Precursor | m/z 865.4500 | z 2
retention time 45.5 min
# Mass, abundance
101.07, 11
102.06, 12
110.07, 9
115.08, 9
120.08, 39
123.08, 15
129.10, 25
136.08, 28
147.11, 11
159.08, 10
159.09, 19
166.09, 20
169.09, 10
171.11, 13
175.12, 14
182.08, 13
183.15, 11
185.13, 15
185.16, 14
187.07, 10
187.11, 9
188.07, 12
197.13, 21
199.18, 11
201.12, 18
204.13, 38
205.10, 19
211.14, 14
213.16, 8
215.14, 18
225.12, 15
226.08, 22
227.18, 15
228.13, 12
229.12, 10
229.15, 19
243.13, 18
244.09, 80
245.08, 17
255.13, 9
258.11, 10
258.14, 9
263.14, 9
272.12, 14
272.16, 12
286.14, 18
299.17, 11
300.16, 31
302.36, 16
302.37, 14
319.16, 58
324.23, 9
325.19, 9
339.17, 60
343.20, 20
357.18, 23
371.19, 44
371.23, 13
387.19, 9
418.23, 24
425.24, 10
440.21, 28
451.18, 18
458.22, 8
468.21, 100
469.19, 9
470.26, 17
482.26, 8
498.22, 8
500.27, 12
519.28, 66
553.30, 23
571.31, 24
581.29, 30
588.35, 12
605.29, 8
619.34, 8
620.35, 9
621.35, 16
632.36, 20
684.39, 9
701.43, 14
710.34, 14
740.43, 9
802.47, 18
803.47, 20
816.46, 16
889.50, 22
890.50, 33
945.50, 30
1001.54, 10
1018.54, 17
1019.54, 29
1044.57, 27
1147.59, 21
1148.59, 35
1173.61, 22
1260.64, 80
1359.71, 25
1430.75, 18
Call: N(deam)AIAVSEVEDLNSVIR
Posterior probability: 98%
Close rivals: -
Modifications: deamidation on N1; Molecular formula: C73H124N20O28; Precursor mass error: -2.3 ppm; Bonds covered: 11 of 15
Ion assignments: 102.06 -> imm. E, 159.08 -> a2, 175.12 -> y1, 187.07 -> b2, 272.16 -> a3, 300.16 -> b3, 343.20 -> a4, 371.19 -> b4, 470.26 -> b5, 588.35 -> y5, 701.43 -> y6, 816.46 -> y7, 945.50 -> y8, 1044.57 -> y9, 1173.61 -> y10, 1260.64 -> y11, 1359.71 -> y12, 1430.75 -> y13

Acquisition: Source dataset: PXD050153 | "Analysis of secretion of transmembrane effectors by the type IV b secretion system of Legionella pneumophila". Organism of origin: Legionella pneumophila. Proteins were proteolysed with trypsin. Spectra from Q Exactive, fragmentation method HCD.